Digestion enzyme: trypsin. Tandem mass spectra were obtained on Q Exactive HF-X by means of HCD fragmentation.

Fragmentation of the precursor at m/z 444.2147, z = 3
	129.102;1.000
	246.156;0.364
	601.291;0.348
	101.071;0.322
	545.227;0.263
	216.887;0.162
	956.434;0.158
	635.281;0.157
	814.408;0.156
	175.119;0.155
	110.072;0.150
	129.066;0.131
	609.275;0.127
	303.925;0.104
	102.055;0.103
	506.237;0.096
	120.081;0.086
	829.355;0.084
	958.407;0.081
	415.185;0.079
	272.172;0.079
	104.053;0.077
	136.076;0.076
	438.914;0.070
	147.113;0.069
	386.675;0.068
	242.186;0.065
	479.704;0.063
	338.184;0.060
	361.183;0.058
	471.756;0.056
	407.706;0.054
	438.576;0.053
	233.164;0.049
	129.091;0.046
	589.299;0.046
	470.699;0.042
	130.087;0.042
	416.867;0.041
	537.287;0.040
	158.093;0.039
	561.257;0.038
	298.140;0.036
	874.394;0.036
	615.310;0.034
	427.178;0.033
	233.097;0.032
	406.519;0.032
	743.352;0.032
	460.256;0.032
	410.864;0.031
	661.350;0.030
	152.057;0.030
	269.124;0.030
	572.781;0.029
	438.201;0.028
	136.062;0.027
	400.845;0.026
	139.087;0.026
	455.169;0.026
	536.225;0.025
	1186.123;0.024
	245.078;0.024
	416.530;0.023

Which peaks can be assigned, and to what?
- 175.119: y1
- 506.237: y4
- 635.281: y5
- 386.675: y6 2+
- 829.355: y7
- 415.185: y7 2+
- 958.407: y8
- 479.704: y8 2+
- 545.227: y9 2+
- 609.275: y10 2+
- 406.519: y10 3+
- 242.186: b2
- 158.093: y1-NH3
- 470.699: y8-H2O 2+
- 536.225: y9-H2O 2+
- 455.169: internal MEGH
- 102.055: E immonium
- 104.053: M immonium
- 110.072: H immonium

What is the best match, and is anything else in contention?
LKMEGHEAMER (0.99)